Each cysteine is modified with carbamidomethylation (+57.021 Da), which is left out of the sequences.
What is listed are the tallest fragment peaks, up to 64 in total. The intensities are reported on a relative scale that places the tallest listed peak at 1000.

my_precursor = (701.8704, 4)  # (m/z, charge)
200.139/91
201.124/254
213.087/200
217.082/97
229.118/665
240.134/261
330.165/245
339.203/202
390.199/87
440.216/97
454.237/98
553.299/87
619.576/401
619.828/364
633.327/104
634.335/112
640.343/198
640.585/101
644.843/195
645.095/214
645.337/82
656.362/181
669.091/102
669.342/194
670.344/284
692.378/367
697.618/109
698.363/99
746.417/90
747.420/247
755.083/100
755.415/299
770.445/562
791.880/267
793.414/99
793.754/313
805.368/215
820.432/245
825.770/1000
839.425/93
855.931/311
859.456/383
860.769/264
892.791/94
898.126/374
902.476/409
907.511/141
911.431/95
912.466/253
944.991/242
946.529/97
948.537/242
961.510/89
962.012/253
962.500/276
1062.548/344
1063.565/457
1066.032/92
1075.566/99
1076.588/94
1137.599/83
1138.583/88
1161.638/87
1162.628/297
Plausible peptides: {"LDTPDINIVLKQDMATEHPQAEVVK": "99%"}
PTMs: none; Mass error: +3.5 ppm; Backbone bonds with an ion: 13 of 24; Protein's organism: Homo sapiens; Measured neutral mass: 2803.452 Da
Peaks accounted for: y7 (770.445), y8 (907.511), y10 (1137.599), y12 2+ (670.344), y14 2+ (791.880), y15 2+ (855.931), y16 2+ (912.466), y17 2+ (962.012), y19 2+ (1075.566), y20 3+ (755.083), y21 3+ (793.414), y22 3+ (825.770), y23 3+ (859.456), y23 4+ (644.843), b2 (229.118), b3 (330.165), y6-NH3 (656.362), b10-H2O (1076.588), a2 (201.124), p-NH3 4+ (697.618), int PDIN (440.216), int PDINI (553.299), y23 4+ iso1 (645.095)

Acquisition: Species sampled: Homo sapiens. Proteins were proteolysed with trypsin. Fragmented by HCD.